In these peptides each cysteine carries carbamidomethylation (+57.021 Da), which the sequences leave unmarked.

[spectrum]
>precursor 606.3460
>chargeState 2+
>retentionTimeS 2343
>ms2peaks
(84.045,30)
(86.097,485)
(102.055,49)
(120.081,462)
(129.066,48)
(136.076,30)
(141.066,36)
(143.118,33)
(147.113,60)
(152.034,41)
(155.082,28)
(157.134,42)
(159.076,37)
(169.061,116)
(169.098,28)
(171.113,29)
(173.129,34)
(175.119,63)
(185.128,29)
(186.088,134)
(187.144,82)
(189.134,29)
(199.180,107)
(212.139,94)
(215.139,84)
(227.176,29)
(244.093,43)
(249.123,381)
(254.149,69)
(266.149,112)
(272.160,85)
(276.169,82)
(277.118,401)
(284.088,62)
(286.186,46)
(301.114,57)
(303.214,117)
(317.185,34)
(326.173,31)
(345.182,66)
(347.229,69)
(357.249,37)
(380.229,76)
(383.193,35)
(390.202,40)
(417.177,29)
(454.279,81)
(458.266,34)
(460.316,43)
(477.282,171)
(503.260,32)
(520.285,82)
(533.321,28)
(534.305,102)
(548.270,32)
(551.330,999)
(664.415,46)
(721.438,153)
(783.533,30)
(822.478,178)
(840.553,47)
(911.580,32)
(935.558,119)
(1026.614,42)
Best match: GQDAGPLLISLK (confident, 99%)
Elemental formula: C54H94N14O17
Precursor error: -12.1 ppm
Cleavages seen: 7 of 11
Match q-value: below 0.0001
From protein: Coronin (CORO1A, A0ABI7ZW73)
Protein positions: 382-393
Taxon: Felis catus
Observed mass: 1210.677 Da
Residues whose order the peaks leave open: G1-Q2, P6-L8, S10-L11
Fragment matches:
* 84.045 = imm. Q-NH3
* 86.097 = imm. L/I
* 147.113 = y1
* 169.061 = b2-NH3
* 186.088 = b2
* 284.088 = b3-NH3
* 301.114 = b3
* 347.229 = y3
* 460.316 = y4
* 783.533 = y7
* 840.553 = y8
* 911.580 = y9
* 1026.614 = y10

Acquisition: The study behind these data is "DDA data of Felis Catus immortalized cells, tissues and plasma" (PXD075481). Sample source (organism): Felis catus. Sample conditions: material: brain tissue; health: healthy. The enzyme used for digestion was trypsin. For these measurements the instrument was Q Exactive HF and fragmentation was done by HCD.